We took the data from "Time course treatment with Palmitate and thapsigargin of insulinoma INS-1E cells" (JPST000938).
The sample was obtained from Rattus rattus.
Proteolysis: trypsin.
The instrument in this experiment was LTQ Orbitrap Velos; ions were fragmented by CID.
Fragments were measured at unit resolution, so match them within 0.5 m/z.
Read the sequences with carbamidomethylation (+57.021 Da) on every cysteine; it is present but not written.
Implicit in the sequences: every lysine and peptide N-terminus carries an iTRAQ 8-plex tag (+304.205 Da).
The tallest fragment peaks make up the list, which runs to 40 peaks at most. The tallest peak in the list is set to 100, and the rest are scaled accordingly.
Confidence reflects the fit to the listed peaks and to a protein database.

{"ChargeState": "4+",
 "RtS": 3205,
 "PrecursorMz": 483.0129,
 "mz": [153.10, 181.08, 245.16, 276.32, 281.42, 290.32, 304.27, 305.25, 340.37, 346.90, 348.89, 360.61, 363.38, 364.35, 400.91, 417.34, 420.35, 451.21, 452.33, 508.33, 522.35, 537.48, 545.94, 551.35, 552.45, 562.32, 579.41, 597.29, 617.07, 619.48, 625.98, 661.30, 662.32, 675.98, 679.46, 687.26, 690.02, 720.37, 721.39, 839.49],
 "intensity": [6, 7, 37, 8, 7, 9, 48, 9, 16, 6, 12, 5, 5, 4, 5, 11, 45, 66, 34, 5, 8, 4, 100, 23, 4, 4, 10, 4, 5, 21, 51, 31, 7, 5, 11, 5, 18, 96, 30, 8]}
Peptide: FVQCPDGELQK - 0.99
PTMs: only the fixed ones
Elemental formula: C71[13C]14H137N21[15N]2O25S
Calculated mass: 1928.0287 Da
Precursor mass error: -3.2 ppm
Matched intensity: 50%
Backbone bonds with an ion: 6 of 10
Protein match: RuvB-like helicase (Ruvbl2, A0A8I6AAZ0)
Location: 221-231
Observed mass: 1928.022 Da
Stretches of unproven order: F1-V2, P5-E8
Fragment ions: 290.32: y2++, 340.37: b3++, 346.90: y3++, 420.35: b4++, 451.21: y1, 545.94: y7++, 551.35: b2, 552.45: b2 13C, 562.32: y2-NH3, 579.41: y2, 619.48: b8++, 625.98: y8++, 675.98: b9++, 679.46: b3, 690.02: y9++, 839.49: b4